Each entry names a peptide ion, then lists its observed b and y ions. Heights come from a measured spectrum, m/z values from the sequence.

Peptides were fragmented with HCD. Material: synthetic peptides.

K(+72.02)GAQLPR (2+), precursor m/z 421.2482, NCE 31
x=175.119 y=5956 = y1
x=258.145 y=5175 = b2
x=272.172 y=6171 = y2
x=292.679 y=231 = y5 2+
x=321.190 y=397 = y6 2+
x=329.182 y=3322 = b3
x=385.256 y=2239 = y3
x=457.241 y=1498 = b4
x=513.314 y=2062 = y4
x=570.325 y=630 = b5
x=584.352 y=4145 = y5
x=641.373 y=9999 = y6

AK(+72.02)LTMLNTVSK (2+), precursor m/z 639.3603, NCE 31
x=147.113 y=788 = y1
x=234.145 y=1341 = y2
x=272.160 y=9999 = b2
x=333.213 y=448 = y3
x=365.712 y=48 = b6 2+
x=385.245 y=1516 = b3
x=396.718 y=18 = y7 2+
x=434.261 y=690 = y4
x=447.242 y=39 = y8 2+
x=486.292 y=369 = b4
x=503.784 y=21 = y9 2+
x=522.792 y=26 = b9 2+
x=548.304 y=1166 = y5
x=603.842 y=292 = y10 2+
x=661.388 y=1162 = y6
x=730.417 y=137 = b6
x=792.428 y=1206 = y7
x=893.476 y=5195 = y8
x=945.507 y=6 = b8
x=1006.560 y=5795 = y9
x=1044.576 y=46 = b9
x=1206.676 y=28 = y10

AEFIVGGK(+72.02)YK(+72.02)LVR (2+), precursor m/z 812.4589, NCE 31
x=175.119 y=5317 = y1
x=201.087 y=6118 = b2
x=274.187 y=602 = y2
x=348.155 y=9999 = b3
x=387.271 y=511 = y3
x=461.239 y=4265 = b4
x=475.787 y=1122 = y6 2+
x=532.809 y=609 = y8 2+
x=582.343 y=454 = y9 2+
x=712.419 y=507 = y11 2+
x=750.451 y=450 = y5
x=950.567 y=1166 = y6
x=1007.588 y=1994 = y7
x=1064.610 y=9218 = y8
x=1163.678 y=8857 = y9
x=1276.762 y=1825 = y10
x=1423.831 y=278 = y11

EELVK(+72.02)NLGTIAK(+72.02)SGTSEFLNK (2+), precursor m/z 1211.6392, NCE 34
x=147.113 y=4091 = y1
x=259.092 y=9999 = b2
x=261.156 y=4877 = y2
x=372.177 y=8022 = b3
x=374.240 y=2922 = y3
x=521.308 y=4973 = y4
x=650.351 y=1605 = y5
x=876.462 y=5644 = y16 2+
x=895.452 y=2337 = y8
x=982.484 y=3803 = y9
x=1182.600 y=1932 = y10
x=1253.637 y=2365 = y11

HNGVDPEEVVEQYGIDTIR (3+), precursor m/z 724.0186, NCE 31
x=175.119 y=4299 = y1
x=252.109 y=812 = b2
x=288.203 y=814 = y2
x=309.131 y=129 = b3
x=310.643 y=301 = b6 2+
x=375.164 y=630 = b7 2+
x=389.251 y=2275 = y3
x=408.199 y=1268 = b4
x=419.227 y=420 = y7 2+
x=439.686 y=898 = b8 2+
x=483.256 y=89 = y8 2+
x=489.220 y=2058 = b9 2+
x=504.278 y=5161 = y4
x=523.226 y=5649 = b5
x=538.754 y=554 = b10 2+
x=603.275 y=678 = b11 2+
x=617.362 y=1266 = y5
x=620.279 y=1312 = b6
x=667.305 y=205 = b12 2+
x=674.383 y=8564 = y6
x=711.367 y=156 = y12 2+
x=749.321 y=3010 = b7
x=775.888 y=365 = y13 2+
x=777.347 y=532 = b14 2+
x=837.446 y=4343 = y7
x=878.364 y=9999 = b8
x=965.505 y=2544 = y8
x=977.432 y=6655 = b9
x=1016.995 y=231 = y18 2+
x=1076.501 y=3254 = b10
x=1094.548 y=5810 = y9
x=1193.616 y=1739 = y10
x=1205.543 y=736 = b11
x=1333.602 y=2719 = b12
x=1421.727 y=193 = y12
x=1496.665 y=336 = b13

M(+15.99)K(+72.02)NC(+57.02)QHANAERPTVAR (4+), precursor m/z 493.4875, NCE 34
x=175.119 y=1268 = y1
x=272.166 y=376 = y5 2+
x=345.224 y=256 = y3
x=348.159 y=430 = b2
x=350.217 y=787 = y6 2+
x=407.886 y=1795 = y11 3+
x=414.738 y=738 = y7 2+
x=446.272 y=330 = y4
x=450.257 y=1341 = y8 2+
x=507.278 y=5502 = y9 2+
x=542.797 y=9999 = y10 2+
x=543.325 y=943 = y5
x=611.326 y=7489 = y11 2+
x=675.355 y=2042 = y12 2+
x=714.809 y=400 = b11 2+

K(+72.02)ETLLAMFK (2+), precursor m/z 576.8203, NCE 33
x=147.113 y=4043 = y1
x=294.181 y=6684 = y2
x=330.166 y=4797 = b2
x=425.222 y=4736 = y3
x=431.214 y=4331 = b3
x=496.259 y=5087 = y4
x=544.298 y=608 = b4
x=609.343 y=4194 = y5
x=657.382 y=273 = b5
x=722.427 y=2046 = y6
x=728.419 y=470 = b6
x=823.475 y=9999 = y7
x=952.517 y=3859 = y8

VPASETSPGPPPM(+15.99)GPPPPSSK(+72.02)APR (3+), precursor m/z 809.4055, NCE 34
x=175.119 y=1597 = y1
x=197.128 y=1030 = b2
x=272.172 y=695 = y2
x=407.725 y=674 = y7 2+
x=456.251 y=5820 = y8 2+
x=504.777 y=5927 = y9 2+
x=553.304 y=5825 = y10 2+
x=672.320 y=662 = b7
x=717.389 y=352 = y6
x=814.442 y=3347 = y7
x=826.394 y=3249 = b9
x=911.495 y=8080 = y8
x=923.447 y=1048 = b10
x=1008.547 y=9999 = y9
x=1105.600 y=5473 = y10
x=1162.621 y=3369 = y11

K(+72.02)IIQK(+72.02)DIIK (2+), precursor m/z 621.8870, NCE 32
x=147.113 y=9999 = y1
x=260.197 y=6176 = y2
x=314.207 y=3217 = b2
x=373.281 y=244 = y3
x=427.292 y=1795 = b3
x=435.750 y=364 = b6 2+
x=465.287 y=240 = y7 2+
x=488.308 y=530 = y4
x=555.350 y=120 = b4
x=688.424 y=1418 = y5
x=755.466 y=129 = b5
x=816.483 y=1227 = y6
x=870.493 y=282 = b6
x=929.567 y=7621 = y7
x=983.577 y=138 = b7
x=1042.651 y=511 = y8
x=1096.661 y=46 = b8